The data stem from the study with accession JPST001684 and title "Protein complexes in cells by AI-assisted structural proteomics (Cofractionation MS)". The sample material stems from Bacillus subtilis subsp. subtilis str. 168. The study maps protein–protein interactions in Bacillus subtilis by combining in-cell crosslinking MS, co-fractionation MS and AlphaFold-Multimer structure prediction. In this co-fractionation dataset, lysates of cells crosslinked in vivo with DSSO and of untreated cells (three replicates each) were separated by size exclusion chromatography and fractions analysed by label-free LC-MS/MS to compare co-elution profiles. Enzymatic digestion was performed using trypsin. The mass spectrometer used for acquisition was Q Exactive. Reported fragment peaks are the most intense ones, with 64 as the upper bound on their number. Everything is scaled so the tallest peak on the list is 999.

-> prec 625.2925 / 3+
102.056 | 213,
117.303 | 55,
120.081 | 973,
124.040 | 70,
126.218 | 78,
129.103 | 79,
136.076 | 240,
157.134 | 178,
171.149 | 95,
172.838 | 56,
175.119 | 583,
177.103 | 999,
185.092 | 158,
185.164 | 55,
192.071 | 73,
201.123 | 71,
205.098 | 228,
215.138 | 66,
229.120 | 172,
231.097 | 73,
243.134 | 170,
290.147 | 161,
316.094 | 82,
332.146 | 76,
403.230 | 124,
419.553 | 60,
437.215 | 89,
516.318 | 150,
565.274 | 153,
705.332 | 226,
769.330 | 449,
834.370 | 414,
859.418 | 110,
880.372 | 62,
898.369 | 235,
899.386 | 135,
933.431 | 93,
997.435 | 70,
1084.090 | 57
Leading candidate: GFTTELEVVEGM[Oxidation]QFDR
Confidence: 99%
Elemental formula: C81H124N20O29S
Calculated mass: 1872.8564 Da
Share of listed intensity explained: 70%
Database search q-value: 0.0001
Neutral mass: 1872.856 Da
Residues the ladder does not order: G1-F2, T3-V8, G11-M12
Interpreted peaks:
| m/z | ion |
|---|---|
| 175.119 | y(1) |
| 290.147 | y(2) |
| 437.215 | y(3) |
| 565.274 | y(4) |
| 769.330 | y(6) |
| 898.369 | y(7) |
| 997.435 | y(8) |
| 205.098 | b(2) |
| 705.332 | y(6)-CH4SO |
| 880.372 | y(7)-H2O |
| 859.418 | b(8)-H2O |
| 177.103 | a(2) |
| 201.123 | EV-CO internal |
| 215.138 | EL-CO internal |
| 229.120 | EV internal |
| 231.097 | TE internal |
| 243.134 | EL internal |
| 332.146 | TTE internal |
| 102.056 | E immonium |
| 120.081 | F immonium |